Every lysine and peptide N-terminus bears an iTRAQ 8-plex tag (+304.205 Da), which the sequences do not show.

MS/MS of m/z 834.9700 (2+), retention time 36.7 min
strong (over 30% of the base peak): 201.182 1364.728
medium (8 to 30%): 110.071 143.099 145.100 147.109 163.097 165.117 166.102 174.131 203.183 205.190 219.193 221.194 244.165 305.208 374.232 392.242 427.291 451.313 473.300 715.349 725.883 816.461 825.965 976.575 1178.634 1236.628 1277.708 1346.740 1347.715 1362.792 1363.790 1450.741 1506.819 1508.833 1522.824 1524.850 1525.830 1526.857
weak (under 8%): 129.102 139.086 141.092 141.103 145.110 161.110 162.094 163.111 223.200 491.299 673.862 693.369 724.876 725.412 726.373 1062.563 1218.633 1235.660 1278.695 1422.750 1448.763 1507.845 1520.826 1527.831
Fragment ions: 451.313 y(1) +K, 1178.634 y(7), 1277.708 y(8) +V, 392.242 b(1) +S, 715.349 b(4) +VSD[Cation:Na], 1218.633 b(8), 473.300 b(2)-H2O, 825.965 parent-H2O^2
Peptide candidates:
#1 SVSDLYVQK and a sodium ion in place of a proton (+21.982 Da), position not fixed by the fragments, 0.40
Precursor neutral mass: 1667.925 Da

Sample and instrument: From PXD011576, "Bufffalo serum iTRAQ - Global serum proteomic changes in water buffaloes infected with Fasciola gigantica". organism=Bos taurus. Experimental condition: material: serum; extract: abundant protein depletion (ProteoMiner), tryptic peptides. The enzyme used for digestion was trypsin. Spectra from LTQ Orbitrap, fragmentation method HCD.